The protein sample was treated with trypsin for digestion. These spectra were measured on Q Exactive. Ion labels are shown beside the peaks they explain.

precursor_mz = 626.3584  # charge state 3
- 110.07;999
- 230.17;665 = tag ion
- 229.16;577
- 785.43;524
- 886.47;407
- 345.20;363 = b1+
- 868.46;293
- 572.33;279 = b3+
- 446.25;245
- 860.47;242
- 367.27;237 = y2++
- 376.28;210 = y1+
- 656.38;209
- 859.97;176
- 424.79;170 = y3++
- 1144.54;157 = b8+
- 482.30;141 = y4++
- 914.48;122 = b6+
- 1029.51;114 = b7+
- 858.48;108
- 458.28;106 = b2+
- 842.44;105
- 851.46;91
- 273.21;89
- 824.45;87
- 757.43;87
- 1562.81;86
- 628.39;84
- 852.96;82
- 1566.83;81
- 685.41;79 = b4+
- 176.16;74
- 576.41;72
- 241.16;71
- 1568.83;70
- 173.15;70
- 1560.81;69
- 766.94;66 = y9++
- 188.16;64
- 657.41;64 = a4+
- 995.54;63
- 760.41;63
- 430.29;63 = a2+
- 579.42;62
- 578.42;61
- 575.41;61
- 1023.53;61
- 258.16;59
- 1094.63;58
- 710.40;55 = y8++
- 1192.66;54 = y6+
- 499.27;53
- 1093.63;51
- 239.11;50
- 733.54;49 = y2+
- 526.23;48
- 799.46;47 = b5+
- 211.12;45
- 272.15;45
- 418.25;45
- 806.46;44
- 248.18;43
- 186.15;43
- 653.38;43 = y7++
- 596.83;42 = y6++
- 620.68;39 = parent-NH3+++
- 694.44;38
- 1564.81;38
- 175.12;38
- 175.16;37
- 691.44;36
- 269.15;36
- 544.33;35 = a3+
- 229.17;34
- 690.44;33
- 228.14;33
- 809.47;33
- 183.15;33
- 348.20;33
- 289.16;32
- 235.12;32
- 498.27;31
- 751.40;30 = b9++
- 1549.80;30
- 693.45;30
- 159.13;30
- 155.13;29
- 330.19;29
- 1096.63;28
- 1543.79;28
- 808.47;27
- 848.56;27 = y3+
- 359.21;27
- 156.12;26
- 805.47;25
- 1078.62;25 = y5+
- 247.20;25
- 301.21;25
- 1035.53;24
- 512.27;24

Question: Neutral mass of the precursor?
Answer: Neutral mass = 3 × (m/z − 1.00728) = 1876.053 Da.

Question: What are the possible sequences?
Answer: (tmt)-DLNINDDDK(tmt)K(tmt)
ID confidence: very strong
Other candidates: -

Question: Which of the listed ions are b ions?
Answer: b1, b2, b3, b4, b5, b6, b7, b8 and b9.